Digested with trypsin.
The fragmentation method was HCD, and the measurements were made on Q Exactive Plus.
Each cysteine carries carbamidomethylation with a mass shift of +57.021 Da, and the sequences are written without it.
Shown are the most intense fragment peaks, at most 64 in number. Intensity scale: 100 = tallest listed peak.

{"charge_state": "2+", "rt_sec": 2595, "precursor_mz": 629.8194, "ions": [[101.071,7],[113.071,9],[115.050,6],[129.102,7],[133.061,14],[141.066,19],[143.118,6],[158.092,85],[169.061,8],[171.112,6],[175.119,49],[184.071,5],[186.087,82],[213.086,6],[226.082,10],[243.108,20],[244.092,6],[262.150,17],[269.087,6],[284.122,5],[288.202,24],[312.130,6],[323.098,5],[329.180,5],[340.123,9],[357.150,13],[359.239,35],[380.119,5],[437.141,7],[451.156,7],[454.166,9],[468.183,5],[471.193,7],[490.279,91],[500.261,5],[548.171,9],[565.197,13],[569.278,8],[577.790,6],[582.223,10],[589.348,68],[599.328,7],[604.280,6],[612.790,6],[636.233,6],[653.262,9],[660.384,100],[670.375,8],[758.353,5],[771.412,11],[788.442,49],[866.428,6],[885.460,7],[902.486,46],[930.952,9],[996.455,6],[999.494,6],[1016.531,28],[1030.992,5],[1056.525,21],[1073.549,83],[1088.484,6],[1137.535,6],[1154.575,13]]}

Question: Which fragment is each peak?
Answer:
* 101.071 = Q immonium
* 143.118 = internal AV-CO
* 158.092 = a2
* 169.061 = b2-NH3
* 171.112 = internal AV
* 175.119 = y1
* 186.087 = b2
* 226.082 = b3-NH3
* 243.108 = b3
* 288.202 = y2
* 340.123 = b4-NH3
* 357.150 = b4
* 359.239 = y3
* 454.166 = b5-NH3
* 471.193 = b5
* 490.279 = y4
* 582.223 = b6-NH3
* 589.348 = y5
* 653.262 = b7-NH3
* 660.384 = y6
* 771.412 = y7-NH3
* 788.442 = y7
* 885.460 = y8-NH3
* 902.486 = y8
* 999.494 = y9-NH3
* 1016.531 = y9
* 1056.525 = y10-NH3
* 1073.549 = y10

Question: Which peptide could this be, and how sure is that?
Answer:
1) NAGNNQAVMALR (confidence 99%)

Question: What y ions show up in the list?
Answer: y1, y2, y3, y4, y5, y6, y7, y8, y9 and y10.

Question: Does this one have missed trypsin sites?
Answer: There are none.

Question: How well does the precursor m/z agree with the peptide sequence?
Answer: The expected m/z is 629.8197, making the error -0.4 ppm.